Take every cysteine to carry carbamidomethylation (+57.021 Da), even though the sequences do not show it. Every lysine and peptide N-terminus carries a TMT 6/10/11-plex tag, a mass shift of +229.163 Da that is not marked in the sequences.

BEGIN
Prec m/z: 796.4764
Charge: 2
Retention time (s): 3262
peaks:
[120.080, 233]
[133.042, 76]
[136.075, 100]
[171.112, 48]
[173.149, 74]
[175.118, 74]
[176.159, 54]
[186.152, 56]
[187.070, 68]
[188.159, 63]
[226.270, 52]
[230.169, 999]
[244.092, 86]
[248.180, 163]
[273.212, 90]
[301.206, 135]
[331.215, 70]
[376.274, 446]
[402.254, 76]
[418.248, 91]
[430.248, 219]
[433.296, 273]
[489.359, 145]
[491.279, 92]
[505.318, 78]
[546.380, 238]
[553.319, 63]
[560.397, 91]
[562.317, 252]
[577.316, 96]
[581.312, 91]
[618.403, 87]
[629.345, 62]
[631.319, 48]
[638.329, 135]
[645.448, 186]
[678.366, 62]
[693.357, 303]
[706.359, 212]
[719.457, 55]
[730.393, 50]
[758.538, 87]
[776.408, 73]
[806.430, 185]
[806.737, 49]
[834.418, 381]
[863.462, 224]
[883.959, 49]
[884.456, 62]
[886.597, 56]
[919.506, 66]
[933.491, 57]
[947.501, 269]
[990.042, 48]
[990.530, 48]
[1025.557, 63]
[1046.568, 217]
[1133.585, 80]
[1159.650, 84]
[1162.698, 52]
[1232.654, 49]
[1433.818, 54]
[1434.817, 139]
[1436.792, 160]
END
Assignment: AEFEQIVLGK (99%)
Mods: only the fixed ones
Formula: C68[13C]8H124N14[15N]2O20
Explained intensity: 53%
Bonds covered: 9 of 9
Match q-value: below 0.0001
Source protein: Uridine phosphorylase 1 (UPP1, Q16831)
Location: 165-174
Taxon: Homo sapiens
Observed mass: 1590.938 Da
Residues whose order the peaks leave open: none
Ion assignments: imm(F) = 120.080; whole tag = 230.169; a(1) = 273.212; b(1) = 301.206; y(1) = 376.274; a(2) = 402.254; b(2) = 430.248; y(2) = 433.296; y(3) = 546.380; b(3) = 577.316; y(4) = 645.448; a(4) = 678.366; b(4) = 706.359; y(5) = 758.538; b(5) = 834.418; y(6) = 886.597; a(6) = 919.506; b(6) = 947.501; b(7) = 1046.568; b(8) = 1159.650; y(8) = 1162.698

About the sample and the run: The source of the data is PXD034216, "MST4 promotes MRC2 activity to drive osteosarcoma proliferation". The sample material stems from Homo sapiens. Sample conditions: strain: SaOS-2; material: osteosarcoma cells; tmt mix: MST4 overexpression and empty vector control, three replicates each. Proteins were proteolysed with trypsin. Setup: Orbitrap Fusion, HCD.